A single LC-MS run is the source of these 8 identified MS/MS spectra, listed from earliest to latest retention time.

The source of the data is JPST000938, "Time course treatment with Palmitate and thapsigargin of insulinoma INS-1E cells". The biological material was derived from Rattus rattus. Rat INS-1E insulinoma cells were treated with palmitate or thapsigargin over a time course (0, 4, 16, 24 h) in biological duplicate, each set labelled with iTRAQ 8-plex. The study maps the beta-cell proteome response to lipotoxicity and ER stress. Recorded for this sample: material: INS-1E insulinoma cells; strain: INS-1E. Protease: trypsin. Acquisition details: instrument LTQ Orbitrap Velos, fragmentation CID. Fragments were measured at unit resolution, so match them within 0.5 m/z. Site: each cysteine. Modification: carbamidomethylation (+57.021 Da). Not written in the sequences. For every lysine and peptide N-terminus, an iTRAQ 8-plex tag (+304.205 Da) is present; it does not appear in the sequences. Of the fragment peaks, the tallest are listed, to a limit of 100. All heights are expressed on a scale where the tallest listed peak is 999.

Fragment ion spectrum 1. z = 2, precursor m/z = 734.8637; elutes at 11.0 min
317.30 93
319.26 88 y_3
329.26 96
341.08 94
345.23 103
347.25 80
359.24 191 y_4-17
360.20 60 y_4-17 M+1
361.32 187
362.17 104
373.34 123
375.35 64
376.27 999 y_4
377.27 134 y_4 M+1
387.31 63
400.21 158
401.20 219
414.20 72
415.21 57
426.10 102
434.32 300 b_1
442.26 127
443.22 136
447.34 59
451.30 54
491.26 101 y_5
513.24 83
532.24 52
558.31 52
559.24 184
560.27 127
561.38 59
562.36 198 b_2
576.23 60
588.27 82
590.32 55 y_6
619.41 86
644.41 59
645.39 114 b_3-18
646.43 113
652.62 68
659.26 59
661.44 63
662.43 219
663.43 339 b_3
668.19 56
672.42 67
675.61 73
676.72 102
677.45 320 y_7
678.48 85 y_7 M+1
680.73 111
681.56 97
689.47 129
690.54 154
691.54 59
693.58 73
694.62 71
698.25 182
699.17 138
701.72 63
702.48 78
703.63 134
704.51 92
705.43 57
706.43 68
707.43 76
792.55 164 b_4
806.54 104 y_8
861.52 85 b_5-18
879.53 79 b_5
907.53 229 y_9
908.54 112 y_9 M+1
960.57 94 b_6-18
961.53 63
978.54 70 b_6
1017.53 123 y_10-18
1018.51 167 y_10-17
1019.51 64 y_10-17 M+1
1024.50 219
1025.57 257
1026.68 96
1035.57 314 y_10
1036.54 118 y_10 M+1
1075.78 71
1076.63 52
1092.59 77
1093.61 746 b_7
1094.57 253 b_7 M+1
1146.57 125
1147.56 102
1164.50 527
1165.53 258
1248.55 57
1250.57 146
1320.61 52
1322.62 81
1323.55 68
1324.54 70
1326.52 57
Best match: EQTESVDGGSR, almost certain, 99%

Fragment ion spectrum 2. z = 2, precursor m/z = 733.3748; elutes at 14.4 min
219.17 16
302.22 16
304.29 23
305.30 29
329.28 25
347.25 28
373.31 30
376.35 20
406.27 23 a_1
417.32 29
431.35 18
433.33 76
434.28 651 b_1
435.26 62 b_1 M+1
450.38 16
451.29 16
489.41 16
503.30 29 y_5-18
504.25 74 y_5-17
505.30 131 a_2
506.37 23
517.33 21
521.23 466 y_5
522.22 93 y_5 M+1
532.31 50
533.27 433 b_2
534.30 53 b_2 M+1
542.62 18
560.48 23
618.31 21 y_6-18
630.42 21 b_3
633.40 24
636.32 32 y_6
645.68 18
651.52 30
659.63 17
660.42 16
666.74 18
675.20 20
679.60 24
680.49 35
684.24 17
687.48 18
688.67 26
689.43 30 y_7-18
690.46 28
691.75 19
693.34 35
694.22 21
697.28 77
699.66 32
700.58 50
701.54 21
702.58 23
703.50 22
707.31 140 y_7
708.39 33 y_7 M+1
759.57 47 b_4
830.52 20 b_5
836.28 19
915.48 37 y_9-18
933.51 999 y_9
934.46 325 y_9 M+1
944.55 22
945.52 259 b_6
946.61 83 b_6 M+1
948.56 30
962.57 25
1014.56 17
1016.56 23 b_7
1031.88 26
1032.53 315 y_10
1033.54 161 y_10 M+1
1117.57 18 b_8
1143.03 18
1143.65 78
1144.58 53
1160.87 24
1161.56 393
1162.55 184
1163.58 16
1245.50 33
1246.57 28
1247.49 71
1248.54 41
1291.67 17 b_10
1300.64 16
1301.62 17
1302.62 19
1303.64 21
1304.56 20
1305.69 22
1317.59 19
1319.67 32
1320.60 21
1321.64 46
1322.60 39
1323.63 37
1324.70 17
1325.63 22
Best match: EVPEADATSSR, almost certain, 99%

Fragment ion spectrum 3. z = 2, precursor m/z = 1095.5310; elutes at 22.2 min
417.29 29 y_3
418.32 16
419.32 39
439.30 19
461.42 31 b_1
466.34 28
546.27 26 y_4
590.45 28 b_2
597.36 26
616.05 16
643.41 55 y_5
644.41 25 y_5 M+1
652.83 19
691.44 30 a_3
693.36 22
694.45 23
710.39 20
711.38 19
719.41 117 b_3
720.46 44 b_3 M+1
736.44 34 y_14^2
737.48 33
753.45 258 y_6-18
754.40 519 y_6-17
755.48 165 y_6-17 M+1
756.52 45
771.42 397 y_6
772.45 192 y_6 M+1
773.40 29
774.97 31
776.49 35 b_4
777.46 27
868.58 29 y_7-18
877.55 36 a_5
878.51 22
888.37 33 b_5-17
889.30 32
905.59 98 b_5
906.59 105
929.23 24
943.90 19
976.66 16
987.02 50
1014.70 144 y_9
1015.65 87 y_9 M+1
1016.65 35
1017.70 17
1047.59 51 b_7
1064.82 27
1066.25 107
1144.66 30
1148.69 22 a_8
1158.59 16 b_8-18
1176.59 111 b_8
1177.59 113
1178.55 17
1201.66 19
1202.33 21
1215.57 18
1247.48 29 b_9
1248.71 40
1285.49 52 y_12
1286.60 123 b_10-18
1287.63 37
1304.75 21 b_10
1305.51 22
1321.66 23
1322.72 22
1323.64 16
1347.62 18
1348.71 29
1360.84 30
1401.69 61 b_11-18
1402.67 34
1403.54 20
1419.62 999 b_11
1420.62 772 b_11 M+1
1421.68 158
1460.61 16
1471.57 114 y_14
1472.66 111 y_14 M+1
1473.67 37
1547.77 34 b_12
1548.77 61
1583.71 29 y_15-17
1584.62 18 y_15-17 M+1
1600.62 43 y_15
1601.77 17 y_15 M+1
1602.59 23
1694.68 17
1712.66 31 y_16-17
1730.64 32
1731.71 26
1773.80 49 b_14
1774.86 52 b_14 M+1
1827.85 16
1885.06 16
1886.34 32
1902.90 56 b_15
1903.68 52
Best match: REEGEAAEAGDQPEELR, almost certain, 99%

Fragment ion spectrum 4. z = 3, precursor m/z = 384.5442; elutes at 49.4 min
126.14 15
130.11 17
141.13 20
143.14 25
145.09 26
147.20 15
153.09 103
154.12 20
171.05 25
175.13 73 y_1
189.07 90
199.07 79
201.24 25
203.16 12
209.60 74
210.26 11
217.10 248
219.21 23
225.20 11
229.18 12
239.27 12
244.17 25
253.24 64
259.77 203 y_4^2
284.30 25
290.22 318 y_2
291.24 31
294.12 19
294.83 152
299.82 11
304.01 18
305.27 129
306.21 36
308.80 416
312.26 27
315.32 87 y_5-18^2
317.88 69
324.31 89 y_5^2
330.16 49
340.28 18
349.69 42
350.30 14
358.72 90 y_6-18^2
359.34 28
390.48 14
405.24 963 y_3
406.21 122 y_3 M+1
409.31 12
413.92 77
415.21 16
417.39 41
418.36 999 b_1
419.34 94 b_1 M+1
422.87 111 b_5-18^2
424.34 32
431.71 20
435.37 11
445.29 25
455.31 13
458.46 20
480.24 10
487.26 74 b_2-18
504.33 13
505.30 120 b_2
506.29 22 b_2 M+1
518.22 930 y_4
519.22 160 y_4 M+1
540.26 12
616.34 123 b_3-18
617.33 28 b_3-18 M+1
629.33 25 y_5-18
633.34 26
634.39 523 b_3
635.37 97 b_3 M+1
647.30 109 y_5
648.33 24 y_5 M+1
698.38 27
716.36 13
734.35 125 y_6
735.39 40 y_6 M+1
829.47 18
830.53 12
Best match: LSELDDR, almost certain, 99%

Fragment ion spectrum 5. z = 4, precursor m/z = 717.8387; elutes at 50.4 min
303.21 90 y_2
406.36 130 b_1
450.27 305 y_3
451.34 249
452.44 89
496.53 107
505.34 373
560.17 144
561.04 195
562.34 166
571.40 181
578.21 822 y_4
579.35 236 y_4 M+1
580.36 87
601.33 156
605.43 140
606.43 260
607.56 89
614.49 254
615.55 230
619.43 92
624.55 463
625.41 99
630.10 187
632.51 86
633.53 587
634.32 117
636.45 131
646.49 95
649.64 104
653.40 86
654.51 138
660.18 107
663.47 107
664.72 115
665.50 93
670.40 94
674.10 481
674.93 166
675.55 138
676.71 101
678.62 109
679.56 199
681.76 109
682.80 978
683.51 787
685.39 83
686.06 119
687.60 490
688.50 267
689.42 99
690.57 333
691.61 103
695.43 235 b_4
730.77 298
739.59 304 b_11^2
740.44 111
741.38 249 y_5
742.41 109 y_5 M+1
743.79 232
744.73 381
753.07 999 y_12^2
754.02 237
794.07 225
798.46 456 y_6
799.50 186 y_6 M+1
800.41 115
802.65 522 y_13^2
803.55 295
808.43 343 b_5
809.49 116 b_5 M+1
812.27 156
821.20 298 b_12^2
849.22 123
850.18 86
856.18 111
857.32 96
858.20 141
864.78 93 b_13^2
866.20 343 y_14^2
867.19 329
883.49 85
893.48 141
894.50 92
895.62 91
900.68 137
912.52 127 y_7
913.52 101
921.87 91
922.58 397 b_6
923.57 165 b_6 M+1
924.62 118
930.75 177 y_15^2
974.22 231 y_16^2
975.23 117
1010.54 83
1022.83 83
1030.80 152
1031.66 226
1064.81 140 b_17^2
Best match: TSSDLNSQQVLYSDNNGYQM[+15.9949]QR, almost certain, 99%

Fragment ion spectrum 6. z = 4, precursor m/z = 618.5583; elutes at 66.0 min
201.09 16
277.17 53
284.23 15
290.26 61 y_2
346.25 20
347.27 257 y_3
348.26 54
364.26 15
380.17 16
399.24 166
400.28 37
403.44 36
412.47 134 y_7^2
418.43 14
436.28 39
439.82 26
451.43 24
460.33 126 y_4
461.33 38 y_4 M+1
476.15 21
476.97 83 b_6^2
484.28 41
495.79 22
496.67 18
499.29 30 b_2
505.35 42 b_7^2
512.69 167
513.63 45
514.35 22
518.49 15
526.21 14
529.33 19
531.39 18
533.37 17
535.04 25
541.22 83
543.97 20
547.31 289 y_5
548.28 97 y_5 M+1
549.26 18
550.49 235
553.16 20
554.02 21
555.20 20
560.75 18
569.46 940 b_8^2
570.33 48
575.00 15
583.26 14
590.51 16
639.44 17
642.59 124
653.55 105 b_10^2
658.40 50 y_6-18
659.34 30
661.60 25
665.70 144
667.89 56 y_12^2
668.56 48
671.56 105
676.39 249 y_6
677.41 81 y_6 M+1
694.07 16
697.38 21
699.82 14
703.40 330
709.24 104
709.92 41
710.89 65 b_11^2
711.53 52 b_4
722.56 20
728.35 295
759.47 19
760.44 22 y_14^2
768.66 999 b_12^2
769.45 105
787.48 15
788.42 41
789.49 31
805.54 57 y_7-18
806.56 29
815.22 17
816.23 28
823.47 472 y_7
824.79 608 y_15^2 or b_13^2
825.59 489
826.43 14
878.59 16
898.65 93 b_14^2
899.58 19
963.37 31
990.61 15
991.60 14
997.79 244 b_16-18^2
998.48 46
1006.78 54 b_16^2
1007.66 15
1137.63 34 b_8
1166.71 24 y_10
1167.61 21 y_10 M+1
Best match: GHPDLQGQPADDIFESIGDR, almost certain, 99%

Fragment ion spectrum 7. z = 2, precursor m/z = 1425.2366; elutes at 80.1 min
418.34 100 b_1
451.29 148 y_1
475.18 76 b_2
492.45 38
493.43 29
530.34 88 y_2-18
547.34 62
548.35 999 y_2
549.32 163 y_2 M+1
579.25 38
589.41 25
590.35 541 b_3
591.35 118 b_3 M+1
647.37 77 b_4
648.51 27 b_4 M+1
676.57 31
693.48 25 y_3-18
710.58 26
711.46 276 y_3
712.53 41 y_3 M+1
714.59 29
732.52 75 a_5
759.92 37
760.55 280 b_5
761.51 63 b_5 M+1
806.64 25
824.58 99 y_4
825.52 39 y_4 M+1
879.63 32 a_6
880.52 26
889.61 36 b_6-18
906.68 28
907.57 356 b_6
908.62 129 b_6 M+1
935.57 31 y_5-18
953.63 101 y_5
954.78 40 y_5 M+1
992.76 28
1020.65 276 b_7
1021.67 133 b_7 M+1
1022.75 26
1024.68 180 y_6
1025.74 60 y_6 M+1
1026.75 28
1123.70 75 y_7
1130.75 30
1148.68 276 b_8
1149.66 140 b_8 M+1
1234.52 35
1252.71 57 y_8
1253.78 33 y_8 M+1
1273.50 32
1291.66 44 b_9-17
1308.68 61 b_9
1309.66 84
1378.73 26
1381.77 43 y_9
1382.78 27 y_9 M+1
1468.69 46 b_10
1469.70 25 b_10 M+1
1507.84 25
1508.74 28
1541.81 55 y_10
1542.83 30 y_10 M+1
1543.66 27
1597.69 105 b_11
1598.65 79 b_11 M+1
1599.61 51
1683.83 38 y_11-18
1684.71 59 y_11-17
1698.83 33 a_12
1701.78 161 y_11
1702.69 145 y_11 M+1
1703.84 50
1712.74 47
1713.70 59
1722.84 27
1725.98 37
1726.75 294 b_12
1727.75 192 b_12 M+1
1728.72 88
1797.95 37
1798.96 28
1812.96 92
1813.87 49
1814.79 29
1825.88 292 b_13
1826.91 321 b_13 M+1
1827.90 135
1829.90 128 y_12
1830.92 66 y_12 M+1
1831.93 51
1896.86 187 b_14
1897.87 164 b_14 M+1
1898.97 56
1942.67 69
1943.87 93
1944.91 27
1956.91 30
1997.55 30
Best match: LGDGLFLQCCEEVAELYPK, almost certain, 99%

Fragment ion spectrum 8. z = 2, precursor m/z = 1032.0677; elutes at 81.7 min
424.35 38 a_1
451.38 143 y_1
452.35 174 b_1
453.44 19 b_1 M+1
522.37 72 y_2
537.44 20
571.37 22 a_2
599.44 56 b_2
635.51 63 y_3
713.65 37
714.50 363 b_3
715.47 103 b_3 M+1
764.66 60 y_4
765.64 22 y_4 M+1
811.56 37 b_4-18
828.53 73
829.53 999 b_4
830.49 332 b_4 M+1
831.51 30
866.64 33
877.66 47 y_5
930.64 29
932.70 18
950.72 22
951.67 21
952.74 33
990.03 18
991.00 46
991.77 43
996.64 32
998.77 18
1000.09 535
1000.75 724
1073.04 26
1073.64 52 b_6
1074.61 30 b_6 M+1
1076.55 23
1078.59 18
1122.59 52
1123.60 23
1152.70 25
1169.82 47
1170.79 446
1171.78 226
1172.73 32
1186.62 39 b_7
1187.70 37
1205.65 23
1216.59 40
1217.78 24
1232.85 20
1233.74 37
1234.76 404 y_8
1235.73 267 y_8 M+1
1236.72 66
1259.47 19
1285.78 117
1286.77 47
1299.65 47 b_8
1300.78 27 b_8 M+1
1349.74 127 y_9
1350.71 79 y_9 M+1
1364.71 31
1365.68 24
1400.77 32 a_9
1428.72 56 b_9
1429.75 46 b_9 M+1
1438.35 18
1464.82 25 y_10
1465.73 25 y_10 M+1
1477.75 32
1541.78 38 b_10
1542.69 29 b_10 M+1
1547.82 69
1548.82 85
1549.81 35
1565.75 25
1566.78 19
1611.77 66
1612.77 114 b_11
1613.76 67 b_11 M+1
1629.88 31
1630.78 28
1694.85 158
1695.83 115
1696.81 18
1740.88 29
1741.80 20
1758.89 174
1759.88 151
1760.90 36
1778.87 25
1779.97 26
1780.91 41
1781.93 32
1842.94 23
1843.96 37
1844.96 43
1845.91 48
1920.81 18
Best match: FFDDPM[+15.9949]LLELAK, almost certain, 99%